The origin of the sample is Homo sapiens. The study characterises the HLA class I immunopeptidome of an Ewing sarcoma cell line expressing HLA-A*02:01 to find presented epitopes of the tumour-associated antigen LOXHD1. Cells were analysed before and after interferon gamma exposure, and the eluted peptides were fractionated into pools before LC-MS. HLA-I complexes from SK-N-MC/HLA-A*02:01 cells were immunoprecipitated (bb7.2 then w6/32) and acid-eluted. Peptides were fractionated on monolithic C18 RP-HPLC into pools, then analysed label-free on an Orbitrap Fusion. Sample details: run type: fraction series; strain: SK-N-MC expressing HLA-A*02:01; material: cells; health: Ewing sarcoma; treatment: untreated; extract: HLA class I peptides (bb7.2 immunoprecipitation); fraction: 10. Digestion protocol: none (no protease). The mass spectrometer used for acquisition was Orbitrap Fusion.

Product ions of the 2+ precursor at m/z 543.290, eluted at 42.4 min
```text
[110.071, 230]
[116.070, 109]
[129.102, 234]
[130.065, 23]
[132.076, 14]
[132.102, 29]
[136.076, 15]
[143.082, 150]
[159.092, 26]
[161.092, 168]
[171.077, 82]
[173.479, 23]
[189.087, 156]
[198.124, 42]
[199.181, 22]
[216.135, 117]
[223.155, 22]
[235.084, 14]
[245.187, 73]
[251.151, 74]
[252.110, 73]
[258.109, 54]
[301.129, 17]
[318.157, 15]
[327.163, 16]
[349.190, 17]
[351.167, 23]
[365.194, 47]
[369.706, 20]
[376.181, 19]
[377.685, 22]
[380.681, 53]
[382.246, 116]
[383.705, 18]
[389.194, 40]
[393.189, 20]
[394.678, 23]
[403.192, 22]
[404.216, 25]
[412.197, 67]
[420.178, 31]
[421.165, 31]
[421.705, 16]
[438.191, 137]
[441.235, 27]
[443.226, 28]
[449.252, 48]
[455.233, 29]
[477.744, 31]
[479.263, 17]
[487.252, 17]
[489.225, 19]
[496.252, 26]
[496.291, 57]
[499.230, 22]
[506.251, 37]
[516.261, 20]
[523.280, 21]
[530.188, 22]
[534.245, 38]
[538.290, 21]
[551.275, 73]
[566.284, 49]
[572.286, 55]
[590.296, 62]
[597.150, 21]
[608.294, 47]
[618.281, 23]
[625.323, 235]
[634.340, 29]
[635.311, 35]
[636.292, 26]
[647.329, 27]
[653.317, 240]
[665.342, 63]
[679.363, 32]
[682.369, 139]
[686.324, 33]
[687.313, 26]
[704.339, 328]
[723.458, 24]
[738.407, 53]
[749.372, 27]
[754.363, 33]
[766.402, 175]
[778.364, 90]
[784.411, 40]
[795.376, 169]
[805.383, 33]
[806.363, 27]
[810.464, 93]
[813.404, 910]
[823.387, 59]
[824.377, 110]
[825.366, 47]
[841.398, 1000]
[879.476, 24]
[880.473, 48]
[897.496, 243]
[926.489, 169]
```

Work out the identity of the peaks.
132.102 → y1
245.187 → y2
382.246 → y3
496.291 → y4
682.369 → y5
810.464 → y6
897.496 → y7
449.252 → y7 2+
189.087 → b2
404.216 → b4
590.296 → b5
704.339 → b6
841.398 → b7
477.744 → b8 2+
479.263 → y4-NH3
665.342 → y5-NH3
880.473 → y7-NH3
171.077 → b2-H2O
258.109 → b3-H2O
572.286 → b5-H2O
686.324 → b6-H2O
687.313 → b6-NH3
823.387 → b7-H2O
824.377 → b7-NH3
412.197 → b7-H2O 2+
161.092 → a2
813.404 → a7
198.124 → internal-SK-H2O
216.135 → internal-SK
223.155 → internal-HL-CO
251.151 → internal-HL
252.110 → internal-NH
301.129 → internal-WN
365.194 → internal-NHL
438.191 → internal-WNH
516.261 → internal-SKWN
551.275 → internal-WNHL
566.284 → internal-KWNH
110.071 → immonium H
159.092 → immonium W

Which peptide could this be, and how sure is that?
1. STSKWNHLL, probability 99%